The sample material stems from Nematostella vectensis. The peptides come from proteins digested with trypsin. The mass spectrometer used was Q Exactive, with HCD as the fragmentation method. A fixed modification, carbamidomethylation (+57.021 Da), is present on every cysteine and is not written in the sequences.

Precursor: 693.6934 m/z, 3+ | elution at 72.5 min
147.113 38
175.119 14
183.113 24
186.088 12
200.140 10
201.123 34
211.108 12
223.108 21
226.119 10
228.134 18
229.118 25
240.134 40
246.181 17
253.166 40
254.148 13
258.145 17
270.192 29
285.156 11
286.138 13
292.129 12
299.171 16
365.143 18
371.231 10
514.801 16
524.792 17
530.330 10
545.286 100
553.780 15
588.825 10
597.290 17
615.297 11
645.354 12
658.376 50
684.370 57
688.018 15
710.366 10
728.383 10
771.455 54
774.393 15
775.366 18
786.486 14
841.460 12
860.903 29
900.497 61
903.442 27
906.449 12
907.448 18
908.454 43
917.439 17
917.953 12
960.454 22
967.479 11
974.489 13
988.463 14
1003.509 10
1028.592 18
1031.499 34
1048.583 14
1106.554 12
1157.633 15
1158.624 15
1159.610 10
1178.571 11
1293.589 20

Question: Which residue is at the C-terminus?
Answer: The residue is lysine (K).

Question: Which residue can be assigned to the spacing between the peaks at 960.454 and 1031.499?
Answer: The residue mass of alanine (A) is 71.037, which matches the gap of 71.045.

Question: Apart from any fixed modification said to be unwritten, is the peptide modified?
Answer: No, none.

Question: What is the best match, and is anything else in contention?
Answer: IRPFMEEGAFDKQGNLVK
Confidence: 99%

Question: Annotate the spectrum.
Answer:
  147.113 y1
  175.119 b3-H2O^2
  186.088 int. QG
  200.140 int. NL-CO
  228.134 int. NL
  246.181 y2
  253.166 b2-NH3
  270.192 b2
  285.156 int. GNL
  524.792 y9^2
  530.330 y5
  588.825 y11^2
  645.354 b5
  658.376 y6
  688.018 parent-NH3^3
  774.393 b6
  775.366 b13^2
  786.486 y7
  860.903 b15^2
  903.442 b7
  908.454 b16-H2O^2
  917.439 b16^2
  960.454 b8
  974.489 y17-H2O^2
  1031.499 b9
  1048.583 y9
  1158.624 y11-H2O
  1159.610 y11-NH3
  1178.571 b10
  1293.589 b11

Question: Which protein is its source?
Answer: Phytanoyl-CoA dioxygenase (NEMVEDRAFT_v1g164778, A7S038), residues 72 to 89.

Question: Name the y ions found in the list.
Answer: y1, y2, y5, y6, y7, y9 and y11.